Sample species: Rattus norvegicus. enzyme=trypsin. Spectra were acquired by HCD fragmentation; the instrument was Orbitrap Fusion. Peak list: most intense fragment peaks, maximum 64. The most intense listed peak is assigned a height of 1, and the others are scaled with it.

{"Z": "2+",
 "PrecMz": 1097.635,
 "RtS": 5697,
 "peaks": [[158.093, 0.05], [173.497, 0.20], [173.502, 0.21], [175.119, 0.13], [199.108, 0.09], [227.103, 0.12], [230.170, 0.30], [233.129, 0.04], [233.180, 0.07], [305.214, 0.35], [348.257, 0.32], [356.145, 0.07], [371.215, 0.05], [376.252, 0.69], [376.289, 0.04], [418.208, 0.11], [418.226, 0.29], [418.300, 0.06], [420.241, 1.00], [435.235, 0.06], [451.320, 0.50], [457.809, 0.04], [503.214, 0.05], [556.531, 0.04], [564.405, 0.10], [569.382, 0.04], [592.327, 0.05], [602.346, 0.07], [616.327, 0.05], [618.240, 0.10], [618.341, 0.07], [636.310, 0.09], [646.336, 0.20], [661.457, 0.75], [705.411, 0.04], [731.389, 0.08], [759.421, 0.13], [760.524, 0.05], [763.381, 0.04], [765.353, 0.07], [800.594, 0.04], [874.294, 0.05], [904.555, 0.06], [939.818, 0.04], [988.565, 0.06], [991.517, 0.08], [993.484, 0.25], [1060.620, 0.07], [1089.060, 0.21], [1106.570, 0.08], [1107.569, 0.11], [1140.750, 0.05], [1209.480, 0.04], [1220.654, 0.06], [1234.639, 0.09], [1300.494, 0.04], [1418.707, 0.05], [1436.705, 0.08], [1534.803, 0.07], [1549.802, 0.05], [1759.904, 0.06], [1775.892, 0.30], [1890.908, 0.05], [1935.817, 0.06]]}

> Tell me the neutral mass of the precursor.
2193.255 Da, where the mass equals 2 times (m/z − 1.00728).

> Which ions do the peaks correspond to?
451.32: y_1
564.41: y_2
661.46: y_3
760.52: y_4
376.25: b_1
602.35: b_3
731.39: b_4
993.48: b_6
1106.57: b_7
348.26: a_1
356.15: internal PEE
503.21: internal PEEF
618.24: internal PEEFD
305.21: whole tag
1107.57: b_7 isotope

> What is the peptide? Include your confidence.
(+304.21)-APEEFDLLSQVPLK(+304.21)
Certainty: high, 99%
Could also be: none close

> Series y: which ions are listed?
y1, y2, y3 and y4.

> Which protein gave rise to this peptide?
Trimethyllysine dioxygenase, mitochondrial (Tmlhe, Q91ZW6), residues 285 to 298.

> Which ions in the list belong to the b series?
b1, b3, b4, b6 and b7.